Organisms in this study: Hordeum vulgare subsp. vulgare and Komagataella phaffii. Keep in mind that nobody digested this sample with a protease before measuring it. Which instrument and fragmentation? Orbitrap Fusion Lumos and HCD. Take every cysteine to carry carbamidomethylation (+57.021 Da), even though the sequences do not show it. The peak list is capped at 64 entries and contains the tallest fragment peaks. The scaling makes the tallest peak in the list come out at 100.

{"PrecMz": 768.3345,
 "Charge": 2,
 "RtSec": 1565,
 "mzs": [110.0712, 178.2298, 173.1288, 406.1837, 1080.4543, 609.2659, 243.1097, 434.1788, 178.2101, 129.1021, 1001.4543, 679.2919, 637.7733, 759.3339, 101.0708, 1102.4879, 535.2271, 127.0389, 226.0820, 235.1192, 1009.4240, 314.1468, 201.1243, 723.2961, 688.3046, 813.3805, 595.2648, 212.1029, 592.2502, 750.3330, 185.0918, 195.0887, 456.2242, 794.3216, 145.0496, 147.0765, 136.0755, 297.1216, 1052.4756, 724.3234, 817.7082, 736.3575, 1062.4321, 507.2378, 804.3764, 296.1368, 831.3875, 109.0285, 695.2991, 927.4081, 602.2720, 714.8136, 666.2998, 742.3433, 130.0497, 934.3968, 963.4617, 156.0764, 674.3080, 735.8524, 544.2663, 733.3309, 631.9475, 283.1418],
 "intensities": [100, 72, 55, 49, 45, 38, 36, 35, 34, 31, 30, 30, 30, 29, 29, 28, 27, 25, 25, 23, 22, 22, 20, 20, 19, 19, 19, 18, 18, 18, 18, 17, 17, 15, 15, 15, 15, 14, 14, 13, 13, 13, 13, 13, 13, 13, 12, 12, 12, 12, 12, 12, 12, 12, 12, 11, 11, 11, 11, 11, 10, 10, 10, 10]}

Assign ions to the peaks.
y5: 456.2242
y9: 742.3433
y10 +A: 813.3805
y12 +GM: 1001.4543
y13 +T: 1102.4879
b3 +(pyro)-QQG: 297.1216
b4 +H: 434.1788
b5 +T: 535.2271
b6 +G: 592.2502
b7 +M: 723.2961
b8 +A: 794.3216
b11 +GTG: 1009.4240
b12 +A: 1080.4543
b13^2+ +H: 609.2659
b14^2+ +G: 637.7733
b15^2+ +T: 688.3046
y9-H2O: 724.3234
b10-H2O: 934.3968
b12-H2O: 1062.4321
b15-H2O^2+: 679.2919
b16-H2O^2+: 714.8136
a2: 212.1029
a4: 406.1837
a7: 695.2991
p-H2O^2+: 759.3339
int. GH: 195.0887
int. GHT: 296.1368
Q immonium: 101.0708
H immonium: 110.0712

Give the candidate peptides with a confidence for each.
(pyro)-QQGHTGMAGTGAHGTAA
Match confidence: 99%

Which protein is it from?
Dhn4 (Dhn4, A3RHG5, Hordeum vulgare), residues 141 to 157 (other genes whose proteins hold it: 1).

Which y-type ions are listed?
y5, y9, y10, y12 and y13.